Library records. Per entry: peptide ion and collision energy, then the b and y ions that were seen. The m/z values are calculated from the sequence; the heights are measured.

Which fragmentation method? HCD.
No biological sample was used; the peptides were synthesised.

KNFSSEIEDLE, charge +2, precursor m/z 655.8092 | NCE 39
148.060   100 (y1)
261.145   38 (y2)
347.164   1 (b6^2)
376.171   1 (y3)
390.214   17 (b3)
403.706   1 (b7^2)
477.246   9 (b4)
564.278   11 (b5)
582.283   1 (b10^2)
693.320   51 (b6)
806.404   21 (b7)
935.447   6 (b8)
1050.474   25 (b9)

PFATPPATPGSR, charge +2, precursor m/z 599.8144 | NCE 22
245.128   17 (b2)
316.166   17 (b3)
391.711   23 (y8^2)
416.225   4 (y4)
417.213   53 (b4)
442.235   3 (y9^2)
514.266   4 (b5)
517.273   1 (y5)
551.288   1 (y11^2)
682.356   1 (b7)
685.363   9 (y7)
782.416   100 (y8)
783.404   17 (b8)
883.463   15 (y9)
954.500   22 (y10)
1101.569   3 (y11)

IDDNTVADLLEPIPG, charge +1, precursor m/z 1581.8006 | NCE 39
173.092   100 (y2)
229.118   54 (b2)
344.145   26 (b3)
458.188   27 (b4)
559.236   37 (b5)
658.304   16 (b6)
844.368   12 (b8)

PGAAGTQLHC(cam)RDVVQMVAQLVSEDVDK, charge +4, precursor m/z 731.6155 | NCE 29
147.113   13 (y1)
155.081   10 (b2)
226.119   6 (b3)
262.140   13 (y2)
297.156   4 (b4)
361.208   6 (y3)
396.193   4 (y7^2)
422.200   3 (b12^3)
455.223   4 (b13^3)
455.225   4 (b6)
476.235   12 (y4)
488.246   3 (b14^3)
516.764   3 (y9^2)
530.932   96 (b15^3)
574.612   54 (b16^3)
575.283   32 (b11^2)
583.283   5 (b7)
605.278   15 (y5)
607.635   38 (b17^3)
631.314   32 (b18^3)
632.796   11 (b12^2)
667.337   4 (y12^2)
674.000   28 (b19^3)
682.330   16 (b13^2)
692.310   82 (y6)
711.695   6 (b20^3)
791.378   100 (y7)
795.894   92 (b15^2)
833.426   14 (b9)
857.428   7 (y22^3)
861.414   79 (b16^2)
904.462   56 (y8)
910.948   39 (b17^2)
946.467   40 (b18^2)
1010.496   46 (b19^2)
1032.521   23 (y9)
1067.038   7 (b20^2)
1103.558   33 (y10)
1202.626   6 (y11)

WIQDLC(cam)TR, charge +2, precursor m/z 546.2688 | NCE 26
175.119   2 (y1)
276.167   5 (y2)
300.171   25 (b2)
396.687   7 (y6^2)
428.229   6 (b3)
436.197   14 (y3)
453.229   3 (y7^2)
543.256   3 (b4)
549.281   10 (y4)
656.340   1 (b5)
664.308   27 (y5)
792.367   100 (y6)
905.451   14 (y7)

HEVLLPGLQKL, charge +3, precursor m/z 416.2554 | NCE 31
132.102   17 (y1)
240.134   20 (b4^2)
260.197   18 (y2)
267.109   61 (b2)
328.211   58 (y6^2)
366.177   88 (b3)
479.261   100 (b4)
501.340   7 (y4)
558.361   22 (y5)
592.345   21 (b5)
655.414   51 (y6)